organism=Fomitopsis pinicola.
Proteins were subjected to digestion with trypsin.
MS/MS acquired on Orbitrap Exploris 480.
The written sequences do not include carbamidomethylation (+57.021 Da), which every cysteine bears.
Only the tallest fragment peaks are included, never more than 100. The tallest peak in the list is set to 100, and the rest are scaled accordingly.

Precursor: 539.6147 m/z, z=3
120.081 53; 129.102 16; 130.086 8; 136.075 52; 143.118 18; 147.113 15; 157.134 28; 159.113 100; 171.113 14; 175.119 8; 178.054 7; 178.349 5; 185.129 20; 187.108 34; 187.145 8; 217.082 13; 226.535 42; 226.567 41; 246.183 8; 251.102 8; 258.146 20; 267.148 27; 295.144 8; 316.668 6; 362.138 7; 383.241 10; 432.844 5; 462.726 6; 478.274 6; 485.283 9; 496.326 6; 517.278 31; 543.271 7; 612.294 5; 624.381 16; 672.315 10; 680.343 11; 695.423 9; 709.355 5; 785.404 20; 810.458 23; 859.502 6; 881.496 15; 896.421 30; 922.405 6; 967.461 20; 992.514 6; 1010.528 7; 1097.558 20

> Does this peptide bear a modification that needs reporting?
No, none.

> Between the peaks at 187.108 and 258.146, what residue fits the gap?
The gap is 71.038, which matches alanine (A), residue mass 71.037.

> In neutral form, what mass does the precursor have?
1615.822 Da. Working: subtract the proton mass 1.00728 from the m/z, then multiply by 3.

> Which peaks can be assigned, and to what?
y(1) +K	147.113
y(2) +V	246.183
y(3) +H	383.241
y(4) +L	496.326
y(6) +GA	624.381
y(7) +A	695.423
y(8) +D	810.458
y(9) +A	881.496
y(10) +E	1010.528
y(11) +S	1097.558
y(13)^2 +VY	680.343
b(2) +SV	187.108
b(3) +A	258.146
b(9)	922.405
y(1)-H2O	129.102
y(1)-NH3	130.086
y(10)-H2O	992.514
a(2)	159.113
internal-VA-CO	143.118
internal-AL-CO	157.134
internal-VA	171.113
internal-AL	185.129
internal-SE	217.082
internal-YS	251.102
imm(Y)	136.075

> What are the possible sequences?
SVAVYSEADAGALHVK, probability 99%

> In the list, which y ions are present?
y1, y2, y3, y4, y6, y7, y8, y9, y10, y11 and y13.

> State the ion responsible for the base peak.
That's a(2) at m/z 159.113, in other words the first 2 residues (SV), charge 1+, minus CO.